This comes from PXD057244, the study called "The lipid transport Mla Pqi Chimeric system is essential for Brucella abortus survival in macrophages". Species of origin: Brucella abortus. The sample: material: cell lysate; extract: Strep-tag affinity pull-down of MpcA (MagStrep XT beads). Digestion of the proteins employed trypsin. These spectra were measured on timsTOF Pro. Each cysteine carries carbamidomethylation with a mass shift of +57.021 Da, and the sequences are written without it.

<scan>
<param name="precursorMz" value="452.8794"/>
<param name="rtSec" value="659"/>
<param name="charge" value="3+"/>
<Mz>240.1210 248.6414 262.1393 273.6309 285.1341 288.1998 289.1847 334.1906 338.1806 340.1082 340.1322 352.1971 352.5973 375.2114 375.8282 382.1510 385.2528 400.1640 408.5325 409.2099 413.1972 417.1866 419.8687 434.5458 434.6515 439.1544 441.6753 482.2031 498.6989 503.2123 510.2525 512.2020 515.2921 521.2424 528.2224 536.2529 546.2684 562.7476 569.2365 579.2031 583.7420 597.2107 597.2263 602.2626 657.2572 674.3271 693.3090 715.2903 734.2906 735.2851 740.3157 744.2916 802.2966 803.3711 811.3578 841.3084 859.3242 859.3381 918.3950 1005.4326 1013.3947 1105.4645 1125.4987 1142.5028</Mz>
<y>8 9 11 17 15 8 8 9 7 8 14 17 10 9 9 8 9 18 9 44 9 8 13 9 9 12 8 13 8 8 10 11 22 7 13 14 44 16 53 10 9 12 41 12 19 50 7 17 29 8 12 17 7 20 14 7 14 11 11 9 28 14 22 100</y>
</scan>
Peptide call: TLHSDEGAHFDK (99%)
PTMs: none; Elemental formula: C58H85N17O21; Mass error: +4.3 ppm; Bond coverage: 9 of 11; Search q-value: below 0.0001; Species: Brucella abortus; Neutral mass: 1355.616 Da; Residues whose order the peaks leave open: T1-L2, D11-K12
Explained peaks:
* 262.1393 = y2
* 334.1906 = b3-H2O
* 338.1806 = internal LHS
* 352.1971 = b3
* 400.1640 = internal HFD
* 409.2099 = y3
* 503.2123 = y9 2+
* 536.2529 = b5-H2O
* 546.2684 = y4
* 562.7476 = y10-H2O 2+
* 674.3271 = y6
* 740.3157 = b7
* 803.3711 = y7
* 811.3578 = b8
* 918.3950 = y8
* 1005.4326 = y9
* 1142.5028 = y10